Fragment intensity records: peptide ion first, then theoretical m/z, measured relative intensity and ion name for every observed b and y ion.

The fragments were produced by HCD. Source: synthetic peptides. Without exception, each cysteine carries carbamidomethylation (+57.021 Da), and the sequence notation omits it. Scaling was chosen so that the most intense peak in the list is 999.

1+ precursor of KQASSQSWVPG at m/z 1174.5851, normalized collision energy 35
173.092 244 y2
257.161 545 b2
272.160 120 y3
328.198 837 b3
415.230 608 b4
502.262 576 b5
630.321 999 b6
717.353 727 b7
903.432 857 b8
1002.500 624 b9

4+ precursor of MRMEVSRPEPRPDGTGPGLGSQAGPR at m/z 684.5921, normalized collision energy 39
175.119 203 y1
272.172 41 y2
288.149 65 b2
324.154 28 b5++
329.193 108 y3
400.230 131 y4
445.720 185 b7++
457.232 83 b11+++
470.254 96 y10++
494.247 29 b8++
498.765 20 y11++
527.926 346 b13+++
548.232 121 b4
558.768 265 b9++
599.623 32 b16+++
615.321 121 y6
647.300 63 b5
650.981 60 b18+++
672.342 449 y7
685.345 999 b11++
688.675 50 b19+++
707.682 46 b20+++
730.045 52 y22+++
773.060 31 y23+++
779.379 53 b22+++
785.426 91 y8
791.385 54 b13++
803.058 39 b23+++
810.416 294 y17++
816.740 87 y24+++
822.065 33 b24+++
842.448 224 y9
890.434 192 b7
923.464 152 y19++
939.501 102 y10
996.522 72 y11
1154.591 210 y13
1366.671 31 y15

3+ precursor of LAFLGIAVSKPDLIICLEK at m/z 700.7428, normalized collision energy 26
147.113 48 y1
185.128 314 b2
332.197 422 b3
445.281 82 b4
502.302 121 b5
549.270 53 y4
550.805 57 y9++
614.852 47 y10++
615.386 59 b6
658.368 63 y11++
662.354 39 y5
686.424 23 b7
707.902 132 y12++
743.421 459 y13++
799.963 143 y14++
828.474 999 y15++
885.016 330 y16++
888.522 40 y7
958.550 335 y17++
994.068 143 y18++
1100.602 157 y9
1315.729 26 y11

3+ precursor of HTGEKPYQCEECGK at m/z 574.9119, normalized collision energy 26
204.134 107 y2
239.114 478 b2
325.666 51 b6++
364.165 122 y3
407.198 91 b7++
471.227 89 b8++
493.208 91 y4
551.243 60 b9++
553.273 180 b5
585.731 211 y9++
622.250 79 y5
649.779 92 y10++
680.285 164 b11++
742.811 855 y12++
782.281 182 y6
788.811 161 b13++
793.335 999 y13++
910.339 82 y7
1170.455 100 y9

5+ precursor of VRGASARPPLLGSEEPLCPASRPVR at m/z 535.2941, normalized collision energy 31
175.119 32 y1
256.177 7 b2
261.493 5 y7+++
298.175 5 b9+++
314.836 6 y8+++
349.706 15 b7++
371.240 15 y3
384.882 249 y10+++
391.735 157 y7++
398.233 20 b8++
471.267 5 b5
471.751 205 y8++
503.301 220 b10++
507.611 6 b15+++
528.293 176 y9++
559.843 156 b11++
576.819 999 y10++
588.354 215 b12++
631.870 162 b13++
641.340 114 y11++
696.391 383 b14++
705.862 33 y12++
749.378 11 y13++
760.913 209 b15++
777.888 34 y14++
782.463 13 y7
865.981 10 b17++

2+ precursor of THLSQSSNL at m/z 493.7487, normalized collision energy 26
132.102 651 y1
239.114 367 b2
246.145 719 y2
284.148 105 b5++
327.664 327 b6++
333.177 105 y3
352.198 446 b3
371.180 43 b7++
428.201 115 b8++
439.230 258 b4
548.267 24 y5
567.289 731 b5
635.299 13 y6
654.321 697 b6
741.353 520 b7
748.384 26 y7
855.396 999 b8

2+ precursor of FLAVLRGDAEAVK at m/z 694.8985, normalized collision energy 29
147.113 999 y1
246.181 504 y2
261.160 318 b2
317.218 376 y3
332.197 195 b3
431.265 68 b4
436.753 15 b8++
446.261 48 y4
472.272 30 b9++
479.769 13 y9++
517.298 337 y5
529.304 51 y10++
536.793 338 b10++
564.822 191 y11++
572.311 321 b11++
621.364 117 y12++
632.325 12 y6
689.346 85 y7
700.450 88 b6
757.472 11 b7
845.448 30 y8
872.499 356 b8
943.536 60 b9
958.532 80 y9
1057.600 53 y10
1072.579 418 b10
1128.637 173 y11
1143.616 813 b11
1241.721 21 y12
1242.684 695 b12

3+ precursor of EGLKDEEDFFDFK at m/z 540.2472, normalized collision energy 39
147.113 372 y1
187.071 30 b2
278.642 14 y4++
294.181 999 y2
352.176 10 y5++
409.208 336 y3
428.250 11 b4
474.211 10 y7++
543.277 23 b5
556.277 414 y4
660.293 9 y10++
672.320 32 b6
703.345 147 y5
801.362 15 b7
818.372 94 y6
916.389 25 b8
947.415 13 y7
1076.457 5 y8
1191.484 13 y9

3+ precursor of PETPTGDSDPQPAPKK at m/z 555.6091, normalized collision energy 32
147.113 88 y1
227.103 216 b2
270.679 104 y5++
328.150 220 b3
372.261 389 y3
383.235 539 y7++
443.298 59 y4
484.264 50 y9++
526.251 108 b5
540.350 999 y5
583.272 54 b6
620.812 33 y12++
669.338 182 y13++
698.299 140 b7
719.862 134 y14++
765.462 321 y7
784.384 53 y15++
785.331 52 b8
900.358 474 b9
1125.469 28 b11

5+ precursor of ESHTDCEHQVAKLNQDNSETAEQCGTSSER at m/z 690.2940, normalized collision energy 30
175.119 147 y1
217.082 44 b2
304.162 37 y2
354.141 71 b3
391.194 148 y3
398.666 50 y7++
455.188 39 b4
462.696 22 y8++
478.226 343 y4
498.677 47 b8++
562.707 106 b9++
570.215 37 b5
579.273 220 y5
612.241 60 b10++
631.611 36 b16+++
636.295 999 y6
647.759 78 b11++
669.626 66 b17+++
698.636 100 b18+++
711.807 22 b12++
721.297 45 y13++
741.650 86 b19+++
742.329 71 y20+++
768.349 27 b13++
775.333 67 b20+++
778.318 160 y14++
796.325 686 y7
799.012 29 b21+++
825.370 36 b14++
859.289 27 b7
924.384 171 y8
946.913 47 b16++
996.348 38 b8
1053.427 64 y9
1111.972 45 b19++
1162.496 28 b20++
1162.525 28 y21++
1223.475 25 b10
1294.512 35 b11

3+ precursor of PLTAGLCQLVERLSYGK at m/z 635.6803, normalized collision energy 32
147.113 120 y1
204.134 216 y2
211.144 602 b2
312.192 204 b3
362.211 11 y6++
367.198 144 y3
383.229 50 b4
440.250 33 b5
454.230 91 y4
476.267 28 y8++
532.809 11 y9++
553.334 34 b6
567.314 32 y5
596.838 24 y10++
669.864 10 b12++
676.853 156 y11++
723.415 52 y6
733.395 74 y12++
761.906 338 y13++
769.922 12 b14++
797.424 341 y14++
841.424 27 b8
847.948 999 y15++
852.457 102 y7
904.490 246 y16++
951.526 104 y8
1064.610 70 y9
1192.668 38 y10
1352.699 51 y11
1465.783 14 y12
1522.805 10 y13